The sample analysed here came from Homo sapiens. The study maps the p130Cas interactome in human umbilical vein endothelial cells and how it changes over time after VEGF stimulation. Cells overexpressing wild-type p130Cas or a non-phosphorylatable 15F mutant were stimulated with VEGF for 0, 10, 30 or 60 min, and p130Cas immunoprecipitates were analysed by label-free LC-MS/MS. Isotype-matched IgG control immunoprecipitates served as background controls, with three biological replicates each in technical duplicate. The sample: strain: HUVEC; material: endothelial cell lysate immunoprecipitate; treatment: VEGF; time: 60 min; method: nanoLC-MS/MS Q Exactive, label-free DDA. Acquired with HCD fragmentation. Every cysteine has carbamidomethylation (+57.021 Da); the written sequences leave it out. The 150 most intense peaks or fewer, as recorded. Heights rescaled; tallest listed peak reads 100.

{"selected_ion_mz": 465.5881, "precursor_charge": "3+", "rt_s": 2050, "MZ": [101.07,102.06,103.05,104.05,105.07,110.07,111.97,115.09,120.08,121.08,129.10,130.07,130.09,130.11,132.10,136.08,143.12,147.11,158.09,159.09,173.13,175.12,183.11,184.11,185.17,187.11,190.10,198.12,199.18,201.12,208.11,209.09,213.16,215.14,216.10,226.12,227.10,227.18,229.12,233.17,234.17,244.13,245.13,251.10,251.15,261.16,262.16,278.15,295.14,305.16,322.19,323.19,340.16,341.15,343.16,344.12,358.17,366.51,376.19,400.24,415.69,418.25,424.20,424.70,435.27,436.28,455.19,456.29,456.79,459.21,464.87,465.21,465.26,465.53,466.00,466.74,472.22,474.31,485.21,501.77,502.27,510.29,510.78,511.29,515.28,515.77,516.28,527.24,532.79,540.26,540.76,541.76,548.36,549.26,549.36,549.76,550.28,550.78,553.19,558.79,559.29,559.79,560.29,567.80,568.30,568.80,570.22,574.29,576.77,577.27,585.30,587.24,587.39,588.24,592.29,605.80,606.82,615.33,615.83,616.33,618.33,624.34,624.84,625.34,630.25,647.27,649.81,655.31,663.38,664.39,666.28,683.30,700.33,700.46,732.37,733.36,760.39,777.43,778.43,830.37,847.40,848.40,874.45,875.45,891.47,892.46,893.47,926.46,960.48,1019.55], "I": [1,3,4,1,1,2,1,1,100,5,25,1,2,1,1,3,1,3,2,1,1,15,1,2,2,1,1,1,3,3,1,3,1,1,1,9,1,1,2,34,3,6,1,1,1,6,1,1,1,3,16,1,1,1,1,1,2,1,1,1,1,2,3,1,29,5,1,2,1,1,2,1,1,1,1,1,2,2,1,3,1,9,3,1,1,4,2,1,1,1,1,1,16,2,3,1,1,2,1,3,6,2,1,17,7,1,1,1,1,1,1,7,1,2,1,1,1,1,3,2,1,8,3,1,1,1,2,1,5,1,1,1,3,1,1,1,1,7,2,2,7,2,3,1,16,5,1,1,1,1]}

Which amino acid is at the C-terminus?
R = arginine.

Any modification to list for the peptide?
None to report.

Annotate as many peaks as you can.
m/z 120.08: imm F
m/z 121.08: imm F iso1
m/z 158.09: y1-NH3
m/z 175.12: y1
m/z 199.18: int(LL-CO)
m/z 201.12: int(LD-CO)
m/z 227.18: int(LL)
m/z 229.12: int(LD)
m/z 233.17: a2
m/z 234.17: a2 iso1
m/z 244.13: b4-NH3++
m/z 261.16: b2
m/z 262.16: b2 iso1
m/z 305.16: y2-NH3
m/z 322.19: y2
m/z 323.19: y2 iso1
m/z 343.16: int(NDL)
m/z 344.12: int(NND)
m/z 358.17: b3-H2O
m/z 376.19: b3
m/z 415.69: b7-NH3++
m/z 418.25: y3-NH3
m/z 424.20: b7++
m/z 424.70: b7++ iso1
m/z 435.27: y3
m/z 436.28: y3 iso1
m/z 472.22: int(DKNN)
m/z 501.77: y8-NH3++
m/z 510.29: y8++
m/z 548.36: y4
m/z 549.36: y4 iso1
m/z 558.79: y9-H2O++
m/z 559.29: y9-NH3++
m/z 559.79: y9-NH3++ iso1
m/z 560.29: y9-NH3++ iso2
m/z 567.80: y9++
m/z 568.30: y9++ iso1
m/z 568.80: y9++ iso2
m/z 615.33: y10-H2O++
m/z 615.83: y10-NH3++
m/z 616.33: y10-NH3++ iso1
m/z 618.33: b5
m/z 624.34: y10++
m/z 624.84: y10++ iso1
m/z 625.34: y10++ iso2
m/z 663.38: y5
m/z 664.39: y5 iso1
m/z 732.37: b6
m/z 777.43: y6
m/z 778.43: y6 iso1
m/z 830.37: b7-NH3
m/z 847.40: b7
m/z 848.40: b7 iso1
m/z 874.45: y7-NH3
m/z 875.45: y7-NH3 iso1
m/z 891.47: y7
m/z 960.48: b8

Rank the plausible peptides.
{"FLDKNNDLLFR": "85%", "FIDKNNDLLFR": "15%"}
The sequence fits with Ile and with Leu.

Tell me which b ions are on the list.
b2, b3, b5, b6, b7 and b8.

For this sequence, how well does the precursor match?
A theoretical m/z of 465.5857 puts the error at +5.1 ppm.

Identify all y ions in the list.
y1, y2, y3, y4, y5, y6, y7, y8, y9 and y10.

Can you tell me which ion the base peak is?
m/z 120.08 represents imm F, namely the immonium ion of phenylalanine.